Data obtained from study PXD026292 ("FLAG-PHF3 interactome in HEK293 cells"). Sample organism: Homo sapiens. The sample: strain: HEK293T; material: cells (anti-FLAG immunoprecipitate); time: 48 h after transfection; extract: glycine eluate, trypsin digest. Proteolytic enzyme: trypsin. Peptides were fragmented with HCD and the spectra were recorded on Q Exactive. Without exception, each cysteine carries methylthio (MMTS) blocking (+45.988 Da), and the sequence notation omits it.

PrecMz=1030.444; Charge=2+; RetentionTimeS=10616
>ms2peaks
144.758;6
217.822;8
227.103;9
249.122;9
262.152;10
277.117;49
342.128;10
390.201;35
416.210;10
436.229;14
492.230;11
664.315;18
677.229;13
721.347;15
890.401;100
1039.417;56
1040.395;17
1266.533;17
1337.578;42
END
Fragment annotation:
PE internal	227.103
a2	249.122
b2	277.117
b3	390.201
y4	492.230
y6	664.315
y8	890.401
y9	1039.417
y11	1266.533
y12	1337.578
Top candidate: FELACLANLCPETAEESK
Confidence in the match: probable, 90%
Modifications: only the fixed ones
Backbone bonds with an ion: 8 of 17
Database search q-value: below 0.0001